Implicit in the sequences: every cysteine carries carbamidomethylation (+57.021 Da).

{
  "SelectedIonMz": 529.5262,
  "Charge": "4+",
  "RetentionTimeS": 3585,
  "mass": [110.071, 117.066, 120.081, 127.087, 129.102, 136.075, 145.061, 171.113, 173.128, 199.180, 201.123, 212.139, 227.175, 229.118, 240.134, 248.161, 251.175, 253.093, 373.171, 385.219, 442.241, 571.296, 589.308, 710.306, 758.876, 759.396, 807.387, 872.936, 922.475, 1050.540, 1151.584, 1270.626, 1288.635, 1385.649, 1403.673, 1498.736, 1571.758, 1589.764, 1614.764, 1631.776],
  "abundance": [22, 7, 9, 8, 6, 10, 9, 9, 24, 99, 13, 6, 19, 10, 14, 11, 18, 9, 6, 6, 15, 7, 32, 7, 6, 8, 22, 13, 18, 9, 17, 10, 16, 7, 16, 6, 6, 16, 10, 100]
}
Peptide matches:
* LLGSIDIDHTQYK[Acetyl]FGHTK, 0.99
Modified residues: acetylation on K13; Elemental formula: C96H147N25O29; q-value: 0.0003
Ions assigned: 1631.776 y13 | 199.180 a2 | 589.308 y5 | 173.128 int SI-CO | 110.071 H immonium | 807.387 y13-H2O++ | 227.175 b2 | 922.475 y7 | 1151.584 y9 | 1403.673 y11 | 1288.635 y10 | 442.241 y4 | 201.123 int SI | 872.936 y14++ | 248.161 y2 | 229.118 int ID | 1614.764 y13-NH3 | 1270.626 y10-H2O | 136.075 Y immonium | 120.081 F immonium | 145.061 int GS | 1050.540 y8 | 253.093 int DH | 171.113 int LG | 117.066 int GS-CO | 571.296 y5-H2O | 1385.649 y11-H2O | 129.102 y1-H2O | 385.219 y3 | 1498.736 y12-H2O | 373.171 int GSID | 758.876 y12++

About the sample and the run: Sample from Mus musculus. The sample: genotype: PABPN1 knockdown (shRNA); extract: acetyl-lysine peptide enrichment. Enzyme used for proteolysis: trypsin. These spectra were measured on Q Exactive.